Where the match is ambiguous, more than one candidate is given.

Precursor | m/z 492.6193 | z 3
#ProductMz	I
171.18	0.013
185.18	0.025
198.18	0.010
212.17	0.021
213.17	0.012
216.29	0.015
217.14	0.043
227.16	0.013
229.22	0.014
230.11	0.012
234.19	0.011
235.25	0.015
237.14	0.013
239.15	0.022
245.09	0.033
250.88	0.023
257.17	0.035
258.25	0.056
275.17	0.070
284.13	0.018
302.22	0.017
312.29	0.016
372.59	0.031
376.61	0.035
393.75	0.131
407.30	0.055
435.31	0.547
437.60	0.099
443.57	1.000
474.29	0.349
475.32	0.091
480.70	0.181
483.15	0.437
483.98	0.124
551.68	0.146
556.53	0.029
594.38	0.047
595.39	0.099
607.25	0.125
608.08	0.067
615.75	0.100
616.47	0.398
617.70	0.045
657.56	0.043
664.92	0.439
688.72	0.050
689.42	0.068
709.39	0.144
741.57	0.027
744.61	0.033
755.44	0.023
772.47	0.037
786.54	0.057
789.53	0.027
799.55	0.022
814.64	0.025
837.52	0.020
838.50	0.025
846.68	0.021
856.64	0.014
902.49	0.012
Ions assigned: {"744.61": "y7", "551.68": "y11^2", "616.47": "y12^2 +E", "664.92": "y13^2 +P", "443.57": "y13^3", "245.09": "b2 +FP", "789.53": "b8", "902.49": "b9 +I", "607.25": "y12-H2O^2", "217.14": "a2"}
Top candidate: FPETSGIGIK[Label:13C(6)15N(2)]PVSK[Label:13C(6)15N(2)] [secure]
Modified residues: a heavy SILAC label on K10 and a heavy SILAC label on K14; Share of listed intensity explained: 39%; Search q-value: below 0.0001; Protein match: Isocitrate dehydrogenase [NADP] (icd, P65099); Protein's organism: Staphylococcus aureus; Order not fixed by the main ion series: T4-I7, K10-K14

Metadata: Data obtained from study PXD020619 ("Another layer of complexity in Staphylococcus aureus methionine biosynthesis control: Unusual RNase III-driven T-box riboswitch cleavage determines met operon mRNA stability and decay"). Sampled organism(s): Staphylococcus aureus subsp. aureus str. Newman. Conditions of this sample: strain: Newman; material: cells; medium: chemically defined medium without methionine; treatment: methionine addition after methionine deprivation; dose: 10 mM methionine. Proteins were subjected to digestion with trypsin. Fragment m/z values are accurate only to about 0.5.